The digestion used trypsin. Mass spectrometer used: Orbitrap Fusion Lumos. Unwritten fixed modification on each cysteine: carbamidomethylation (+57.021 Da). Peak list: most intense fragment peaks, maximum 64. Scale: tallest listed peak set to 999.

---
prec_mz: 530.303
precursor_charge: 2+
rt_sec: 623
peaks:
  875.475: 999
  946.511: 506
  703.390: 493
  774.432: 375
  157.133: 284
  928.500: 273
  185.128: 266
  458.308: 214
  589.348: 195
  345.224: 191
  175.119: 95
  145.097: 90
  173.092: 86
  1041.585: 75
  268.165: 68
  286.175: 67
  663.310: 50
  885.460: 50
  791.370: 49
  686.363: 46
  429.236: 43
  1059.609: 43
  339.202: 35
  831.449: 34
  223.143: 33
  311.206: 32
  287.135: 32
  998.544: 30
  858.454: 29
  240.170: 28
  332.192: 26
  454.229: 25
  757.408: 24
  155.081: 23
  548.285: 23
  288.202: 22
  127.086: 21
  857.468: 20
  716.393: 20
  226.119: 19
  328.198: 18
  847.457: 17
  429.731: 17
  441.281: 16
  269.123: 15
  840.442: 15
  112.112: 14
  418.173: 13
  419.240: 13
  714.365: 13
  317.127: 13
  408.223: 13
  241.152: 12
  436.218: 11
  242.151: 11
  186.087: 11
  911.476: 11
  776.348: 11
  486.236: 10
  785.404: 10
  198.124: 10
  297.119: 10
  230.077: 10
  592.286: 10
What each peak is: 175.12 (y1 +R); 288.20 (y2 +I); 345.22 (y3 +G); 458.31 (y4 +L); 589.35 (y5 +M); 703.39 (y6 +N); 774.43 (y7 +A); 875.48 (y8 +T); 946.51 (y9 +A); 185.13 (b2 +IA); 286.18 (b3 +T); 328.20 (y3-NH3); 441.28 (y4-NH3); 686.36 (y6-NH3); 757.41 (y7-NH3); 857.47 (y8-H2O); 858.45 (y8-NH3); 429.24 (y8-H2O++); 429.73 (y8-NH3++); 928.50 (y9-H2O); 268.17 (b3-H2O); 339.20 (b4-H2O); 454.23 (b5-NH3); 157.13 (a2); 145.10 (int. AT-CO); 155.08 (int. AT-H2O); 173.09 (int. AT); 186.09 (int. AN); 269.12 (int. TAN-H2O); 287.14 (int. TAN); 317.13 (int. ANM); 418.17 (int. TANM)
ID: IATANMLGIR
Posterior probability: 99%
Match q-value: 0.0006 | Precursor neutral mass: 1058.591 Da | Residues the ladder does not order: none